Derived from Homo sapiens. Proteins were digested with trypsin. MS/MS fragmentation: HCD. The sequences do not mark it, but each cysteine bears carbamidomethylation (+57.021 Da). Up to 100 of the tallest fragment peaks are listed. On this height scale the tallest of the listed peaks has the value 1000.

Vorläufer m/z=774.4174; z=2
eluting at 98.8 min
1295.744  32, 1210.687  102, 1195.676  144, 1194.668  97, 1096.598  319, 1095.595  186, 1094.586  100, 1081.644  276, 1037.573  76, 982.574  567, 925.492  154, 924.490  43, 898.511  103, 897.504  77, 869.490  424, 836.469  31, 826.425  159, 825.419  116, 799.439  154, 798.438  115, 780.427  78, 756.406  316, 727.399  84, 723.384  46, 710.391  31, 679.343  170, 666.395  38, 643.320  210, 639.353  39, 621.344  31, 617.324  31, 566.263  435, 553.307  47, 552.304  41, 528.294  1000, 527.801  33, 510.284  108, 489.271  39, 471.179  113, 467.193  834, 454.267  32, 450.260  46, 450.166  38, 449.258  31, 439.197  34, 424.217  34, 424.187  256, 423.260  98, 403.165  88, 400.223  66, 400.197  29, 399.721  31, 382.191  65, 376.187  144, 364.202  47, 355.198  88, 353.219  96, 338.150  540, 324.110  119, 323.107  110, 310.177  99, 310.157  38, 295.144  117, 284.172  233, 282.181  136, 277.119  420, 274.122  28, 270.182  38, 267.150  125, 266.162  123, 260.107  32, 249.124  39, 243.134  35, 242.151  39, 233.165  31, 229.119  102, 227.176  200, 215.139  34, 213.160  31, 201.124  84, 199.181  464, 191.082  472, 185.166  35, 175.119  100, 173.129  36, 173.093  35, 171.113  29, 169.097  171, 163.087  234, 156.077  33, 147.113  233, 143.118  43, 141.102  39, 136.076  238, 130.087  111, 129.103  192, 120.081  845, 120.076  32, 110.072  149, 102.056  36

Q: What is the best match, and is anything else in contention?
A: (+43.01)-FFEVILIDPFHK (confident, 99%)

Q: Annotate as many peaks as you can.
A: {"y_1": 147.113, "y_2": 284.172, "y_4": 528.294, "y_5": 643.320, "y_6": 756.406, "y_7": 869.490, "y_8": 982.574, "y_9": 1081.644, "y_10": 1210.687, "b_1": 191.082, "b_2": 338.150, "b_3": 467.193, "b_4": 566.263, "b_5": 679.343, "y_1-H2O": 129.103, "y_1-NH3": 130.087, "y_2-H2O": 266.162, "y_4-H2O": 510.284, "a_1": 163.087, "a_2": 310.157, "a_3": 439.197, "internal VI-CO": 185.166, "internal IL-CO": 199.181, "internal EV-CO": 201.124, "internal VI": 213.160, "internal IL": 227.176, "internal EV": 229.119, "internal FE-CO": 249.124, "internal FE": 277.119, "internal FEV": 376.187, "internal PFH": 382.191, "internal FEVI": 489.271, "E immonium": 102.056, "H immonium": 110.072, "F immonium": 120.081}

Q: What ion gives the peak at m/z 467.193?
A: Ion b_3 is the peak at m/z 467.193: the first 3 residues (FFE), charge 1+.

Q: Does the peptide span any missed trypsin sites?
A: No missed cleavages.

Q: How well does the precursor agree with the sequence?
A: Calculation gives m/z 774.4165, hence an error of +1.2 ppm.

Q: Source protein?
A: Large ribosomal subunit protein eL15 (RPL15, P61313), residues 129 to 140.